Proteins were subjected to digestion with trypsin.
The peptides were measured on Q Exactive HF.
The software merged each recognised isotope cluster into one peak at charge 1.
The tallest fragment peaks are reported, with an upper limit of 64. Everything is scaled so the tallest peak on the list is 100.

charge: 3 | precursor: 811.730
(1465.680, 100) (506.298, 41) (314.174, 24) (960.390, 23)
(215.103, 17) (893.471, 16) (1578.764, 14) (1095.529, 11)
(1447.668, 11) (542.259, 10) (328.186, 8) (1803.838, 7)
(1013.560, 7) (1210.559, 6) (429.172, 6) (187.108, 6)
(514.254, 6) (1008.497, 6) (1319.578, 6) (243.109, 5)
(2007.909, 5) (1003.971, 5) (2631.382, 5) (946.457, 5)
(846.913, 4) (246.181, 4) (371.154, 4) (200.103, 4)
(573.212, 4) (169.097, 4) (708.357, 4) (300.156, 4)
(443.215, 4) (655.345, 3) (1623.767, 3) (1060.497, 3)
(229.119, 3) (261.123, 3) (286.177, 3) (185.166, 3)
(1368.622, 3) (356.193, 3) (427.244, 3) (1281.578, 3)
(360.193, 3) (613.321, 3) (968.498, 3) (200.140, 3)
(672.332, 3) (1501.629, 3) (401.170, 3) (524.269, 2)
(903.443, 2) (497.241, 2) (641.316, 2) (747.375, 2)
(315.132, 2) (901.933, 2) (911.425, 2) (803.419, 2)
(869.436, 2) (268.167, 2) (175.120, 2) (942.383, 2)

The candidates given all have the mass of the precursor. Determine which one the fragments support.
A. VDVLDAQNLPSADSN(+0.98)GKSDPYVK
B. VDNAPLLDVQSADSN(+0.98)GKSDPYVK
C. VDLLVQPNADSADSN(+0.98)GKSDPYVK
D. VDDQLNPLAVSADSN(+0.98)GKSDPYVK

A

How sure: secure, 99%
Fragment annotation: a2 = 187.108, internal AQ = 200.103, b2 = 215.103, internal LD = 229.119, internal QN = 243.109, y2 = 246.181, internal PY = 261.123, a3 = 286.177, internal LDA = 300.156, b3 = 314.174, internal DAQ = 315.132, internal DVL = 328.186, internal QNL = 356.193, internal PYV = 360.193, internal PSAD = 371.154, internal DAQN = 429.172, internal DVLD = 443.215, y4 = 506.298, b5-H2O = 524.269, internal PSADSN(+0.98) = 573.212, b6 = 613.321, y6 = 708.357, y16^2 = 846.913, y8 = 893.471, y17-H2O^2 = 901.933, y18^2 = 946.457, b9 = 968.498, y19^2 = 1003.971, y9 = 1008.497, y20^2 = 1060.497, y10 = 1095.529, y11 = 1210.559, y12 = 1281.578, y13 = 1368.622, y14-H2O = 1447.668, y14 = 1465.680, y15 = 1578.764, y17-NH3 = 1803.838, b20-NH3 = 2007.909